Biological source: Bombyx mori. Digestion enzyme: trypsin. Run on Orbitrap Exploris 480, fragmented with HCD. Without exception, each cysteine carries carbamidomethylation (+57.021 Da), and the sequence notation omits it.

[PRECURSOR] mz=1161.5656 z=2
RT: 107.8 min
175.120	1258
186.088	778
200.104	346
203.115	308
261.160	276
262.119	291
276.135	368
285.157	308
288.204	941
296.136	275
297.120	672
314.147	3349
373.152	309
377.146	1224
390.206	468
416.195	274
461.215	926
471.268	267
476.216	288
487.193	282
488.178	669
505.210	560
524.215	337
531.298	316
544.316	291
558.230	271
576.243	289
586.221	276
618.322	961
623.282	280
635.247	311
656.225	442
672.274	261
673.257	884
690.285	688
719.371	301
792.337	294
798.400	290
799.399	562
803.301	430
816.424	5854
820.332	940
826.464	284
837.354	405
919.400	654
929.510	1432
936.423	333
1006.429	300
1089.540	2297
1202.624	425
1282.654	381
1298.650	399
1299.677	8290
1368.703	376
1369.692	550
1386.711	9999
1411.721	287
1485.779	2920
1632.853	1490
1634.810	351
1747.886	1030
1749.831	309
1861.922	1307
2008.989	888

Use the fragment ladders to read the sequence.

Precursor (2+) at m/z 1161.5656: neutral mass 2321.117 Da.

Here is the y series, read from the C-terminus and starting from water plus a proton (19.018):
y1 175.120: +156.102 = R
y2 288.204: +113.084 = L/I
y 618.322: +330.118 = a gap that this step does not resolve
y 719.371: +101.049 = T
y 816.424: +97.053 = P
y 929.510: +113.086 = L/I
y 1089.540: +160.030 = C(+57.02)
y 1202.624: +113.084 = L/I
y 1299.677: +97.053 = P
y 1386.711: +87.034 = S
y 1485.779: +99.068 = V
y 1632.853: +147.074 = F
y 1747.886: +115.033 = D
y 1861.922: +114.036 = N
y 2008.989: +147.067 = F
What is left from the last y ion to MH+: 313.13 = a gap that this step does not resolve

For the b series, read from the N-terminus and start from a proton (1.007):
b2 186.088: +185.081 = maybe A + N, or G + Q; order not shown
b3 314.147: +128.059 = Q
b4 461.215: +147.068 = F
b6 690.285: +229.070 = maybe D + N; order not shown
b7 837.354: +147.069 = F
b8 936.423: +99.069 = V

Partial sequence: {185.081}QFNDFVSPLCLPT{330.118}LR. Each L may be isoleucine.

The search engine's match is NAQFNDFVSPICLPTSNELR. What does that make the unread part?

NA accounts for the 185.081 gap (calc. 185.080).
SNE accounts for the 330.118 gap (calc. 330.118).
Peptide mass: 2321.111 Da (calculated).

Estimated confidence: 0.99
Ion assignments: y1+ = 175.120; b2+ = 186.088; AQ internal = 200.104; FN internal = 262.119; QF internal = 276.135; y2+ = 288.204; b3-H2O+ = 296.136; b3-NH3+ = 297.120; b3+ = 314.147; FND internal = 377.146; b4+ = 461.215; NDFV internal = 476.216; FNDF internal = 524.215; b5-NH3+ = 558.230; y5+ = 618.322; b6-H2O+ = 672.274; b6-NH3+ = 673.257; b6+ = 690.285; y6+ = 719.371; y7-NH3+ = 799.399; y7+ = 816.424; b7-NH3+ = 820.332; b7+ = 837.354; b8-NH3+ = 919.400; y8+ = 929.510; b8+ = 936.423; b9-NH3+ = 1006.429; y9+ = 1089.540; y10+ = 1202.624; y11-NH3+ = 1282.654; y11+ = 1299.677; y12-H2O+ = 1368.703; y12-NH3+ = 1369.692; y12+ = 1386.711; y13+ = 1485.779; y14+ = 1632.853; y15+ = 1747.886; y16+ = 1861.922; y17+ = 2008.989